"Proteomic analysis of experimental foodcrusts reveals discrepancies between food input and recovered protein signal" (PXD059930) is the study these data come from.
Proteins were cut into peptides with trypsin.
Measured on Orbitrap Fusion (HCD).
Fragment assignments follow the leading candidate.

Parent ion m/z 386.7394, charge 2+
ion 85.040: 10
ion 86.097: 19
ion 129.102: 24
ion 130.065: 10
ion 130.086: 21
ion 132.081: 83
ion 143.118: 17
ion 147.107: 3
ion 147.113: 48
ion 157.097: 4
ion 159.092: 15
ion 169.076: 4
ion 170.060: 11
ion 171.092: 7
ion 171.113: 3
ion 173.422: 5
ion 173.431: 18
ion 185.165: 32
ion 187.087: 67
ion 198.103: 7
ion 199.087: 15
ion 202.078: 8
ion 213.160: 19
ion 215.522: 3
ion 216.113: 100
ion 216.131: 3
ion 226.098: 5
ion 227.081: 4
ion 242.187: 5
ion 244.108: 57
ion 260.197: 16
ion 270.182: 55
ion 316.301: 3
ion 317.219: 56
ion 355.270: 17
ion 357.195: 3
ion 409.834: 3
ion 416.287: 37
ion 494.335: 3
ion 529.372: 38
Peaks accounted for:
y1: 147.11
y2: 260.20
y3: 317.22
y4: 416.29
y5: 529.37
b2: 244.11
b3: 357.20
y1-H2O: 129.10
y1-NH3: 130.09
y2-H2O: 242.19
b2-H2O: 226.10
a2: 216.11
internal GI-CO: 143.12
internal VG: 157.10
internal GI: 171.11
internal LV-CO: 185.17
internal LV: 213.16
internal LVG: 270.18
imm. L/I: 86.10
imm. W: 159.09
Candidates: {"GWLVGIK": 0.95}
Calculated monoisotopic mass: 771.4643 Da; Error: -0.1 ppm; Matched intensity: 67%; Cleavages seen: 5 of 6; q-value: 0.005; Residues whose order the peaks leave open: G1-W2